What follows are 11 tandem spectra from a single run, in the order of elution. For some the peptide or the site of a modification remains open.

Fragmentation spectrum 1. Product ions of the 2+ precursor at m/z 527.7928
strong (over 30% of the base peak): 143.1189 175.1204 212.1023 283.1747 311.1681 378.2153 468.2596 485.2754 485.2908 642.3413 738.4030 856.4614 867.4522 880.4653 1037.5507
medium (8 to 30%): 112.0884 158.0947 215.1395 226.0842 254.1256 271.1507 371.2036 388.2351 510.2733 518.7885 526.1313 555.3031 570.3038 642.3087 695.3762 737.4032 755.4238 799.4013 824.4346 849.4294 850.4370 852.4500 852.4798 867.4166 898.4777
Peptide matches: unidentified
Precursor neutral mass: 1053.571 Da

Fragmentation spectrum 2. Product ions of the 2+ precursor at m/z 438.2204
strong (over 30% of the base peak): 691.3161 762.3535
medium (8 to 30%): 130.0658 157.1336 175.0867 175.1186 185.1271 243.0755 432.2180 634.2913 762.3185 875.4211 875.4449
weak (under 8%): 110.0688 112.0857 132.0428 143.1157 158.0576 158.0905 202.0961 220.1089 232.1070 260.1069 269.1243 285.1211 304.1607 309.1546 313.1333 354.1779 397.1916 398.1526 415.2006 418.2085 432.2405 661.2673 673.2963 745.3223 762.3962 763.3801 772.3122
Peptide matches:
1) LAWSNER | strong, 90%
Mass error: -4.0 ppm | Matched intensity: 60% | Precursor neutral mass: 874.426 Da | Stretches of unproven order: W3-S4
Peak labels: y5 at 691.3161, y6 at 762.3535, prec at 875.4449, a2 at 157.1336, y1 at 175.1186, b2 at 185.1271, y5-H2O at 673.2963, y2 at 304.1607, y6-NH3 at 745.3223, y1-NH3 at 158.0905, imm(R-NH3) at 112.0857, y3 at 418.2085

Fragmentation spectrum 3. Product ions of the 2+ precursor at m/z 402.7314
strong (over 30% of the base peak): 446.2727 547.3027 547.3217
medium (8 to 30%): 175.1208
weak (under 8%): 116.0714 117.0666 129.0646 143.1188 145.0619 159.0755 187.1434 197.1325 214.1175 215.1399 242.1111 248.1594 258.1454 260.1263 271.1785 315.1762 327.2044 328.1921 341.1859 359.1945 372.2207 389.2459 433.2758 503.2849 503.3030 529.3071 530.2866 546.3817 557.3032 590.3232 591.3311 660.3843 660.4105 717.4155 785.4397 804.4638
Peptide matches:
1) SGITGTLR | very strong, 99%
Mass error: -2.3 ppm | Matched intensity: 70% | Precursor neutral mass: 803.448 Da | Stretches of unproven order: T6-L7
Peak labels: y5 at 547.3217, y4 at 446.2727, y1 at 175.1208, y5-H2O at 529.3071, b3 at 258.1454, internal-TGT-H2O at 242.1111, y2-NH3 at 271.1785, prec at 804.4638, y7 at 717.4155, internal-TG at 159.0755, b4 at 359.1945, y6 at 660.4105, internal-IT-CO at 187.1434, internal-TGT at 260.1263, y3 at 389.2459, internal-IT-H2O at 197.1325, y5-NH3 at 530.2866, y3-NH3 at 372.2207, a2 at 117.0666, b2 at 145.0619, b4-H2O at 341.1859, internal-IT at 215.1399

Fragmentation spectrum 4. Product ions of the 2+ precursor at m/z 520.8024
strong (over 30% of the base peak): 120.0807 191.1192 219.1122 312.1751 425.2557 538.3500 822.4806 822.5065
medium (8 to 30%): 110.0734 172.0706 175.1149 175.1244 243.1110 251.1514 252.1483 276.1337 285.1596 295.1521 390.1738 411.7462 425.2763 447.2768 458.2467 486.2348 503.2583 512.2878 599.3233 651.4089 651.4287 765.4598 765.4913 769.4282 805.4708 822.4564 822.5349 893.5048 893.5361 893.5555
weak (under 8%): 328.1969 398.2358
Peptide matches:
1) FAGNLLIHR | very strong, 99%
Mass error: -2.4 ppm | Matched intensity: 73% | Precursor neutral mass: 1039.590 Da | Stretches of unproven order: none
Peak labels: imm(F) at 120.0807, y4 at 538.3500, y7 at 822.5065, y3 at 425.2557, a2 at 191.1192, y2 at 312.1751, b2 at 219.1122, y5 at 651.4287, y2-NH3 at 295.1521, internal-GNL at 285.1596, prec-NH3++ at 512.2878, y7-NH3 at 805.4708, internal-AGN at 243.1110, b5 at 503.2583, internal-GN at 172.0706, y1 at 175.1149, internal-IH at 251.1514, y7++ at 411.7462, imm(H) at 110.0734, b4 at 390.1738, y8++ at 447.2768, y6 at 765.4598, b6-NH3 at 599.3233, b3 at 276.1337, y8 at 893.5361, b5-NH3 at 486.2348, internal-GNLL at 398.2358

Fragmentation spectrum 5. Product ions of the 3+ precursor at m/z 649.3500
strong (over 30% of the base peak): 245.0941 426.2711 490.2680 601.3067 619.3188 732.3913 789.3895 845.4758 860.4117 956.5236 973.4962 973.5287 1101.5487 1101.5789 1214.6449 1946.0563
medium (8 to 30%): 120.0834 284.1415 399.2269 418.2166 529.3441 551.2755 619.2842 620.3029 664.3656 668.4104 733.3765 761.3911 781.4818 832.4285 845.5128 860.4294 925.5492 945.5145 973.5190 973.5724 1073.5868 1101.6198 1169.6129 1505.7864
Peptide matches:
1) FNRLEEALQILEPM[Oxidation]VK | very strong, 99%
Mass error: -3.1 ppm | Matched intensity: 72% | Precursor neutral mass: 1945.028 Da | Stretches of unproven order: F1-R3, L4-E6, P13-K16
Peak labels: y6 at 732.3913, prec at 1946.0563, y4 at 490.2680, y7 at 845.4758, y4-CH4SO at 426.2711, b10 at 1214.6449, b6 at 789.3895, y8 at 973.5287, b9 at 1101.5789, b2-NH3 at 245.0941, y8-NH3 at 956.5236, y5 at 619.3188, y5-H2O at 601.3067, b8 at 973.5190, a6 at 761.3911, b7 at 860.4294, imm(F) at 120.0834, a8 at 945.5145, a7 at 832.4285, internal-RLE at 399.2269, b11++ at 664.3656, y7-CH4SO at 781.4818, b3 at 418.2166, b9++ at 551.2755

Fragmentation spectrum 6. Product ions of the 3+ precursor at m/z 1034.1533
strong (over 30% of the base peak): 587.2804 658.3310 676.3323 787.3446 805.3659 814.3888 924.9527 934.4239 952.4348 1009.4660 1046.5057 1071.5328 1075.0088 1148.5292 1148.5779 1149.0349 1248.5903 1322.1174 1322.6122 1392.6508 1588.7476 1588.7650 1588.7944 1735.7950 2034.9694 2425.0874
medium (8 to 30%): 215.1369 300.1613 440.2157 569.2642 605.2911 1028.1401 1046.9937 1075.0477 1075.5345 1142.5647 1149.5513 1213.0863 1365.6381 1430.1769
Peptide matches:
1) ELGASFAEFGGWLM[Oxidation]PVSYAGTVSEHNATR | very strong, 99%
Mass error: -0.5 ppm | Matched intensity: 87% | Precursor neutral mass: 3099.438 Da | Stretches of unproven order: E1-G3, A4-S5, P15-V16, S17-Y18, G20-V22, S23-R29
Peak labels: y20++ at 1075.0088, y21++ M+1 at 1149.0349, y22 at 2425.0874, y16 at 1735.7950, b9 at 952.4348, y18 at 2034.9694, y24++ M+1 at 1322.6122, y17++ at 924.9527, y23++ at 1248.5903, b7-H2O at 658.3310, y15 at 1588.7650, y10 at 1071.5328, b8 at 805.3659, b10 at 1009.4660, y21++ at 1148.5292, b8-H2O at 787.3446, b9-H2O at 934.4239, y13 at 1392.6508, b7 at 676.3323, y19++ at 1046.5057, y7 at 814.3888, b6-H2O at 587.2804, y24++ at 1322.1174, b6 at 605.2911, y22++ at 1213.0863, b5-H2O at 440.2157, y11 at 1142.5647, b13 at 1365.6381, prec-H2O+++ at 1028.1401, y19++ M+1 at 1046.9937, a2 at 215.1369, b3 at 300.1613, y21++ M+2 at 1149.5513

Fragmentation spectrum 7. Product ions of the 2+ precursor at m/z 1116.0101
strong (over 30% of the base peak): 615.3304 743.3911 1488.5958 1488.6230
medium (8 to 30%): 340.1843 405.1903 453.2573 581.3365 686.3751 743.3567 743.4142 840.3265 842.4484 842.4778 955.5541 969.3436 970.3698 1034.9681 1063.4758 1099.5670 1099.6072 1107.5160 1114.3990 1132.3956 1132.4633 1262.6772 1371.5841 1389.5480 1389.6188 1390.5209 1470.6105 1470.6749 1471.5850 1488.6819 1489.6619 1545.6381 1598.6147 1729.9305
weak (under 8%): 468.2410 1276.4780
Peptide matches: unknown
Precursor neutral mass: 2230.006 Da

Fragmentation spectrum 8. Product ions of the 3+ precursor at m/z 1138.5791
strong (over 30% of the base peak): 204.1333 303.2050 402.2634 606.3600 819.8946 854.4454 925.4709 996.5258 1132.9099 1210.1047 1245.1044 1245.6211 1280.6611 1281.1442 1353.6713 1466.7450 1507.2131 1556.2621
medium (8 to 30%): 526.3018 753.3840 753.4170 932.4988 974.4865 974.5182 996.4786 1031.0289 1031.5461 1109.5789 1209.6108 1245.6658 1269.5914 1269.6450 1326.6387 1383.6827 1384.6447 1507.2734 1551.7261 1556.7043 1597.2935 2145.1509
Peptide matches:
1) AAVQRPSSDDELGGPASPLVLDEIAATM[Oxidation]GFVVGK | very strong, 99%
Mass error: -0.9 ppm | Matched intensity: 83% | Precursor neutral mass: 3412.715 Da | Stretches of unproven order: A1-R5, P6-L12, P15-A16, P18-V20, D22-E23, G29-F30, G33-K34
Peak labels: y9 at 925.4709, y8 at 854.4454, y2 at 204.1333, b31++ at 1556.2621, y13 at 1353.6713, y10 at 996.5258, b25++ at 1245.1044, b25++ M+1 at 1245.6211, b17++ at 819.8946, y3 at 303.2050, b24++ M+1 at 1210.1047, b26++ at 1280.6611, y14 at 1466.7450, prec-NH3+++ at 1132.9099, b26++ M+1 at 1281.1442, y4 at 402.2634, y6 at 606.3600, b5 at 526.3018, b13 at 1326.6387, b20++ at 974.4865, b16 at 1551.7261, b12 at 1269.5914, b14 at 1383.6827, y7 at 753.3840, y22 at 2145.1509, y11 at 1109.5789, b32-NH3++ at 1597.2935, b21++ M+1 at 1031.5461, b24++ at 1209.6108, b21++ at 1031.0289

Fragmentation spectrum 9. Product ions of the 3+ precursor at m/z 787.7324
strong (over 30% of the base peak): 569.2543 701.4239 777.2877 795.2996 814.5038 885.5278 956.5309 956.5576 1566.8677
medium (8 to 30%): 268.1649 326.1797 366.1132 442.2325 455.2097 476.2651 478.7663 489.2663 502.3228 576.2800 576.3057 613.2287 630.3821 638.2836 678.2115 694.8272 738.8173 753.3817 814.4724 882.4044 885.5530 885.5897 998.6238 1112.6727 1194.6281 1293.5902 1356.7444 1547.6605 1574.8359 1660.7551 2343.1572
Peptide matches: unassigned
Precursor neutral mass: 2360.175 Da

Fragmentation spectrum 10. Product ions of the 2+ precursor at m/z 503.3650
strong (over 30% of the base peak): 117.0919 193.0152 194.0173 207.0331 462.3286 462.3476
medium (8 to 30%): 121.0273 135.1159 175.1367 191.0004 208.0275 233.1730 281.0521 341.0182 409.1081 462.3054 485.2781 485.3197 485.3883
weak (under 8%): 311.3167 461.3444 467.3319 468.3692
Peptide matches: not identified
Precursor neutral mass: 1004.715 Da

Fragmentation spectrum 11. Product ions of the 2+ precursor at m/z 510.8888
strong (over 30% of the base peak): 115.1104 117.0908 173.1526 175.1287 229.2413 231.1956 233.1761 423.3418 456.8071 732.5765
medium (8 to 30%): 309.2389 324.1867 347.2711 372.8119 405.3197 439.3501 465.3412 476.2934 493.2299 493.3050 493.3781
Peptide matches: unknown
Precursor neutral mass: 1019.763 Da

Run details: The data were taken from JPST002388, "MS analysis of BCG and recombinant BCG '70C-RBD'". Experimental condition: organism: Mycobacterium bovis BCG; medium: Sauton medium; extract: SDS-PAGE gel band, in-gel trypsin digest. Digestion of the proteins employed trypsin. The experiment used TripleTOF 5600 as its mass spectrometer.